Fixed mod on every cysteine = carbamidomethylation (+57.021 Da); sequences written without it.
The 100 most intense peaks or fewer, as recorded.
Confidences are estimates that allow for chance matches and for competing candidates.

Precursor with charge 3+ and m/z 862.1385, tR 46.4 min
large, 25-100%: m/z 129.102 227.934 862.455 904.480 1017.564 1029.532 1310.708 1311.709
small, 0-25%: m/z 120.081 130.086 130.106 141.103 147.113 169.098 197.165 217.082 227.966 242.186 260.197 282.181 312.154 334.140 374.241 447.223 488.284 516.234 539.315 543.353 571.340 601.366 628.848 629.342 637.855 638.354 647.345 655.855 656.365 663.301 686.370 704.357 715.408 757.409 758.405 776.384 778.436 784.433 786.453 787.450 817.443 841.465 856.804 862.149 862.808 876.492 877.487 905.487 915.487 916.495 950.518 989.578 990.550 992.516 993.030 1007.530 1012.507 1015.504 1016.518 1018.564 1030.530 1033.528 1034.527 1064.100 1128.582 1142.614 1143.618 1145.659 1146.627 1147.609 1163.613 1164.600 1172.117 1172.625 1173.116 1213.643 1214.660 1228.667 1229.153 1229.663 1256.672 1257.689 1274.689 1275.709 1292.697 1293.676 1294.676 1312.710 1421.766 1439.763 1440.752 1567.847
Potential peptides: {"KISELDAFLKEPALNEANLNNLK": "firm"}
Elemental formula: C115H190N30O37 | Theoretical neutral mass: 2583.3908 Da | Mass error: +1.1 ppm | Matched intensity: 70% | Cleavages seen: 21 of 22 | Protein match: Proteasome activator complex subunit 1 (PSME1, A0A0P6JH20) | Protein positions: 36-58 | Species: Heterocephalus glaber
Matched peaks:
120.08: imm F
129.10: y1-H2O
130.09: y1-NH3
130.11: y1-H2O isotope
141.10: internal PA-CO
147.11: y1
169.10: internal PA
217.08: internal SE
242.19: b2
260.20: y2
282.18: internal PAL
334.14: internal DAF
374.24: y3
447.22: internal LDAF
488.28: y4
543.35: a5
571.34: b5
601.37: y5
628.85: b11-H2O++
629.34: b11-NH3++
637.86: b11++
638.35: b11++ isotope
647.35: y12-NH3++
655.86: y12++
686.37: b6
715.41: y6
757.41: b7
778.44: b14++
784.43: y14++
786.45: y7
787.45: y7 isotope
904.48: b8
905.49: b8 isotope
915.49: y8
916.50: y8 isotope
992.52: b18++
1007.53: y18++
1012.51: y9-NH3
1017.56: b9
1018.56: b9 isotope
1029.53: y9
1030.53: y9 isotope
1128.58: y20++
1142.61: y10
1143.62: y10 isotope
1145.66: b10
1163.61: y21-NH3++
1172.12: y21++
1172.63: y21++ isotope
1173.12: y21++ 2nd isotope
1213.64: y11
1228.67: y22++
1256.67: b11-H2O
1274.69: b11
1292.70: y12-H2O
1293.68: y12-NH3
1294.68: y12-NH3 isotope
1310.71: y12
1311.71: y12 isotope
1312.71: y12 2nd isotope
1421.77: y13-H2O
1439.76: y13
1567.85: y14

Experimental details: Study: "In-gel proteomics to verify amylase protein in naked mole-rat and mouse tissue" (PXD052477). Species in the dataset: Mus musculus and Heterocephalus glaber. The digest was prepared with trypsin. Instrument = Orbitrap Exploris 480; fragmentation = HCD.